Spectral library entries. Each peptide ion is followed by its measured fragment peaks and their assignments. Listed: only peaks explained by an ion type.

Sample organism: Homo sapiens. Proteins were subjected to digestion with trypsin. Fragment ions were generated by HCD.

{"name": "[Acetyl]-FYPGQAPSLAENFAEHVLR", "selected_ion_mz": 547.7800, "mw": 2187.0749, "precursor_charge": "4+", "mass_to_charge": [120.081, 136.076, 175.119, 283.142, 524.331, 593.307, 635.289, 653.380, 706.330, 724.415, 871.483, 985.526, 1114.567, 1185.595], "relInt": [1.00, 0.84, 0.56, 0.32, 0.25, 0.21, 0.25, 0.26, 0.20, 0.36, 0.24, 0.24, 0.17, 0.18], "assignment": ["imm. F", "imm. Y", "y1", "int. PGQ", "y4", "y10++", "b5", "y5", "b6", "y6", "y7", "y8", "y9", "y10"]}
ID confidence: good, 90%

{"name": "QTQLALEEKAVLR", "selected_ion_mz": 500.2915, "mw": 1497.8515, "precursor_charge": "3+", "mass_to_charge": [157.134, 175.119, 185.128, 212.103, 230.114, 288.203, 293.706, 340.161, 341.145, 349.221, 387.272, 413.743, 422.749, 453.247, 454.230, 458.309, 479.290, 494.288, 514.809, 524.282, 571.352, 586.404, 626.373, 626.869, 635.382, 637.368, 715.446, 766.408, 844.489, 957.573, 1028.611], "relInt": [0.21, 0.23, 0.20, 0.17, 0.16, 0.15, 0.12, 0.13, 0.32, 0.22, 0.28, 0.35, 0.15, 0.17, 0.15, 0.92, 0.50, 0.84, 1.00, 0.36, 0.50, 0.45, 0.17, 0.47, 0.17, 0.17, 0.56, 0.16, 0.58, 0.22, 0.20], "assignment": ["int. LA-CO", "y1", "int. LA", "b2-H2O", "b2", "y2", "y5++", "b3-H2O", "b3-NH3", "y6-H2O++", "y3", "y7-H2O++", "y7++", "b4-H2O", "b4-NH3", "y4", "y8++", "precursor-H2O+++", "y9++", "b5-H2O", "y10++", "y5", "y11-H2O++", "y11-NH3++", "y11++", "b6-H2O", "y6", "b7-H2O", "y7", "y8", "y9"]}
ID confidence: firm, 99%

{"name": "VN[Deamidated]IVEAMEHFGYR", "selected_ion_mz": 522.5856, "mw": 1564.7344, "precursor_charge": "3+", "mass_to_charge": [175.119, 201.123, 215.103, 229.118, 300.155, 300.192, 328.187, 340.169, 395.203, 470.210, 505.729, 542.273, 561.246, 570.250, 619.785, 676.330, 676.827, 679.333, 733.835, 734.339, 808.372, 939.413, 1010.448, 1139.488, 1238.551], "relInt": [0.21, 1.00, 0.32, 0.79, 0.21, 0.40, 0.26, 0.19, 0.38, 0.23, 0.57, 0.52, 0.38, 0.50, 0.94, 0.15, 0.19, 0.67, 0.34, 0.40, 0.55, 0.54, 0.84, 0.58, 0.21], "assignment": ["y1", "int. N[Deamidated]I-CO", "b2", "int. N[Deamidated]I", "int. VEA", "a3", "b3", "y5++", "y3", "y7++", "y8++", "y4", "y9-H2O++", "y9++", "y10++", "y11++", "y11++ iso1", "y5", "y12++", "y12++ iso1", "y6", "y7", "y8", "y9", "y10"]}
ID confidence: firm, 99%

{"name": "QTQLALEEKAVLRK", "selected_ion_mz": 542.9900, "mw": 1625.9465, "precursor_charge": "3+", "mass_to_charge": [129.103, 212.103, 213.087, 230.113, 340.162, 341.145, 357.752, 422.274, 428.254, 453.244, 454.232, 477.792, 478.288, 486.798, 515.371, 524.284, 536.986, 578.856, 586.403, 635.401, 637.369, 690.919, 699.433, 714.501, 749.956, 766.404, 843.546, 972.582], "relInt": [0.46, 0.10, 0.08, 0.08, 0.10, 0.36, 0.09, 0.28, 0.16, 0.08, 0.19, 0.19, 0.08, 0.23, 0.31, 0.20, 1.00, 1.00, 0.78, 0.62, 0.11, 0.27, 0.25, 0.27, 0.09, 0.11, 0.21, 0.21], "assignment": ["y1-H2O", "b2-H2O", "b2-NH3", "b2", "b3-H2O", "b3-NH3", "y6++", "y7++", "int. EKAV", "b4-H2O", "b4-NH3", "y8-H2O++", "y8-NH3++", "y8++", "y4", "b5-H2O", "precursor-H2O+++", "y10++", "y5", "y11++", "b6-H2O", "y12-NH3++", "y12++", "y6", "y13++", "b7-H2O", "y7", "y8"]}
ID confidence: firm, 99%

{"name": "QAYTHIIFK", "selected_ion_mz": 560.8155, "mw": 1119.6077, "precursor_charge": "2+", "mass_to_charge": [110.073, 120.082, 129.103, 130.088, 136.077, 147.114, 172.109, 182.094, 200.105, 276.174, 294.184, 348.680, 379.735, 402.180, 405.222, 407.269, 515.265, 520.351, 551.811, 552.307, 583.269, 584.253, 657.412, 696.352, 697.339, 758.465, 809.431, 810.424, 921.530], "relInt": [0.08, 0.10, 0.31, 0.18, 0.16, 0.39, 0.10, 0.10, 0.10, 0.07, 0.44, 0.09, 0.05, 0.06, 0.06, 0.17, 0.05, 0.10, 0.45, 1.00, 0.14, 0.22, 0.15, 0.10, 0.23, 0.09, 0.09, 0.19, 0.18], "assignment": ["imm. H", "imm. F", "y1-H2O", "y1-NH3", "imm. Y", "y1", "a2", "b2-H2O", "b2", "y2-H2O", "y2", "b6-H2O++", "y6++", "int. YTH", "b7-H2O++", "y3", "int. YTHI", "y4", "precursor-H2O++", "precursor-NH3++", "b5-H2O", "b5-NH3", "y5", "b6-H2O", "b6-NH3", "y6", "b7-H2O", "b7-NH3", "y7"]}
ID confidence: firm, 99%